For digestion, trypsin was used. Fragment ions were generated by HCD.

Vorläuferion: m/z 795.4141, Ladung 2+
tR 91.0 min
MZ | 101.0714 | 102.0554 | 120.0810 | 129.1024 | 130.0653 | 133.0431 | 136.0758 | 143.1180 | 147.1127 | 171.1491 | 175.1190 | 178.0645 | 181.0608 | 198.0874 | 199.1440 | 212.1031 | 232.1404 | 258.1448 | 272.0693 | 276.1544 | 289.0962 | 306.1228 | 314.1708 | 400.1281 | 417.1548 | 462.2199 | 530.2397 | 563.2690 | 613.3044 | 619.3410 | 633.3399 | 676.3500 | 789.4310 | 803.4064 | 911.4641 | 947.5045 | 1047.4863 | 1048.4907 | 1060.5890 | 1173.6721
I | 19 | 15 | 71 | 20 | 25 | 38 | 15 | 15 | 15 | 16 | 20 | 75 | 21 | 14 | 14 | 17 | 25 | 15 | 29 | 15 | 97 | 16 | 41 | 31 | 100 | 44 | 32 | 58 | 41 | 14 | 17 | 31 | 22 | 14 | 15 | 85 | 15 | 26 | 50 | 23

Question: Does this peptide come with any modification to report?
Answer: Yes, the peptide carries carbamidomethylation on C1.

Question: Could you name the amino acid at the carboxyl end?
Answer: Lysine, written K.

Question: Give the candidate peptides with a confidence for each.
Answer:
1. C[Carbamidomethyl]QQLLGTLLTGEEK (high, 99%)

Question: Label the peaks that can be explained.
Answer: {"b3": 417.1548, "b2": 289.0962, "y9": 947.5045, "y5": 563.2690, "y10": 1060.5890, "y4": 462.2199, "a1": 133.0431, "b4": 530.2397, "b3-NH3": 400.1281, "y6": 676.3500, "b2-NH3": 272.0693, "y11": 1173.6721, "y7": 789.4310, "y1-H2O": 129.1024, "imm Q": 101.0714, "y2-H2O": 258.1448, "y1": 147.1127, "imm E": 102.0554, "y2": 276.1544}

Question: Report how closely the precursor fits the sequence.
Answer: The calculated value is m/z 795.4138, and the resulting error is +0.4 ppm.

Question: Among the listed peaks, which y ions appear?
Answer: y1, y2, y4, y5, y6, y7, y9, y10 and y11.